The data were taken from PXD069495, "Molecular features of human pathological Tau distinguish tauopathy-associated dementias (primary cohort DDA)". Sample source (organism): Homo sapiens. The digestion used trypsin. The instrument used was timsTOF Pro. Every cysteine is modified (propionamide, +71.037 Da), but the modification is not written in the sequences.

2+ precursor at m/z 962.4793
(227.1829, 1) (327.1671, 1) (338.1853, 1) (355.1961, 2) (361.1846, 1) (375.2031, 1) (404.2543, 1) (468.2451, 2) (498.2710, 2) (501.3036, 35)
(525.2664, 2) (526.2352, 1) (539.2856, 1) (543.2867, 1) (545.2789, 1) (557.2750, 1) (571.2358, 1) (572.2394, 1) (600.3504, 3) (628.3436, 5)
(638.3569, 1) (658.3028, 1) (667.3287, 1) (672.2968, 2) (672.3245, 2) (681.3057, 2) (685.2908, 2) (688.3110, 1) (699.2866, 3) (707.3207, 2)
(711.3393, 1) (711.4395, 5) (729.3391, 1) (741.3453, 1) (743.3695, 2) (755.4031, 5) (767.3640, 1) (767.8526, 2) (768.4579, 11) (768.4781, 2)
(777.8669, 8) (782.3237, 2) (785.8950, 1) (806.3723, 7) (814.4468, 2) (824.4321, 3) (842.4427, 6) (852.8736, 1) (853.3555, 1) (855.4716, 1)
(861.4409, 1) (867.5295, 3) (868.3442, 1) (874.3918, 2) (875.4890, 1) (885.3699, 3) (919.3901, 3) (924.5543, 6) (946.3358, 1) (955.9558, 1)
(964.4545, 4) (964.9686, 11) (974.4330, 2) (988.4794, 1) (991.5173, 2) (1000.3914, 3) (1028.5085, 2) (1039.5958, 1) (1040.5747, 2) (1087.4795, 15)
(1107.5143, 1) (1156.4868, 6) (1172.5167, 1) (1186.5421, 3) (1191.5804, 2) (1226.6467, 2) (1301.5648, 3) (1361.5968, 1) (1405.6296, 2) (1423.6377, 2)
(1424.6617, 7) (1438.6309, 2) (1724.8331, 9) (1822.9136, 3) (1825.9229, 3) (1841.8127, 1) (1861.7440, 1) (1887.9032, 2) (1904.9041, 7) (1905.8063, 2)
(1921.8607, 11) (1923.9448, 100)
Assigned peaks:
m/z 327.1671: b3
m/z 355.1961: int PGLS
m/z 404.2543: y4
m/z 501.3036: y5
m/z 571.2358: b5
m/z 699.2866: b6
m/z 711.4395: y7
m/z 768.4579: y8
m/z 867.5295: y9
m/z 868.3442: b7-NH3
m/z 885.3699: b7
m/z 924.5543: y10
m/z 1000.3914: b8
m/z 1039.5958: y11
m/z 1156.4868: b10
m/z 1405.6296: b13-H2O
m/z 1423.6377: b13
m/z 1822.9136: y17
m/z 1923.9448: parent
Proposed peptides:
1. TPQEDQWDGVGPIPGLSK: near certain
Calculated monoisotopic mass: 1922.9374 Da | Share of listed intensity explained: 49% | Backbone bonds with an ion: 11 of 17 | Protein: Plakophilin-4 (PKP4, Q99569) | Location: 796-813 | Neutral mass: 1922.944 Da